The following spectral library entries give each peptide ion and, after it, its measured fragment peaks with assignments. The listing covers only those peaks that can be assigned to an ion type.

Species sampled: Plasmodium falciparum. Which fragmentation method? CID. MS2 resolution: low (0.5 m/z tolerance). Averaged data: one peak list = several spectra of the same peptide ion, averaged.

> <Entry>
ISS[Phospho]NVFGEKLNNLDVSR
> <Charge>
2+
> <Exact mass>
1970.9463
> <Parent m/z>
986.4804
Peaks
703.47;8 y6
803.28;100 y14(2+)
886.34;12 y15(2+) or a8
930.57;20 y8
931.59;9 y8 iso1
1058.67;15 y9
1059.68;8 y9 iso1
1391.78;15 y12
1392.76;10 y12 iso1
1611.82;7 b14
END
Confidence: 0.85
Other possibilities: IS[Phospho]SNVFGEKLNNLDVSR - 0.10